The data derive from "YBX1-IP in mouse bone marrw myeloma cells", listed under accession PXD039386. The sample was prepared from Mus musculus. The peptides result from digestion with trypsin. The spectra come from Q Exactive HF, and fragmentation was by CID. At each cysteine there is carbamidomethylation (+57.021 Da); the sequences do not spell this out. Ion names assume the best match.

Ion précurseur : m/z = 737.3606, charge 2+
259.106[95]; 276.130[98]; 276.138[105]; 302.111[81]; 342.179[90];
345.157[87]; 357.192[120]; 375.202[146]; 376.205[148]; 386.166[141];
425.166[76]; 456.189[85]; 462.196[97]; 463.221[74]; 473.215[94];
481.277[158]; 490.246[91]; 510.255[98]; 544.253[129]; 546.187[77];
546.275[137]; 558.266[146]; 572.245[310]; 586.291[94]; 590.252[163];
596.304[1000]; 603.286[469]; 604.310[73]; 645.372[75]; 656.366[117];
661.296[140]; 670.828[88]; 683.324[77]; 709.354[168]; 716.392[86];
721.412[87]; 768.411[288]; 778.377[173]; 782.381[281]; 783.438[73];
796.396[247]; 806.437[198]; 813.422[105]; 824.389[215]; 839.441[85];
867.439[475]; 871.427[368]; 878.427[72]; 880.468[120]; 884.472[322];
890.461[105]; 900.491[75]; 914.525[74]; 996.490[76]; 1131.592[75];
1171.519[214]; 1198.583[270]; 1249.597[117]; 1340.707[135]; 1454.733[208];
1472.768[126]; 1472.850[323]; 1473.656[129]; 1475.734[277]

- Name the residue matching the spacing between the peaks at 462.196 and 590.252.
  A difference of 128.056 is observed; it matches glutamine (Q), residue mass 128.059.

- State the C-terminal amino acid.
  The residue is alanine (A).

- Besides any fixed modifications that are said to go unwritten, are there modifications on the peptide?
  No, none.

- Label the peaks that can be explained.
  462.196	y4+
590.252	y5+
661.296	y6+
871.427	y8+
375.202	b3+
603.286	b5+
813.422	b7+
1198.583	b11+
572.245	y5-H2O+
357.192	b3-H2O+
796.396	b7-NH3+
867.439	b8-NH3+
342.179	internal INN
386.166	internal AQAD
481.277	internal PLAQA
596.304	internal PLAQAD

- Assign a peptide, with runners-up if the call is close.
  NFINNPLAQADWA (confidence 0.99)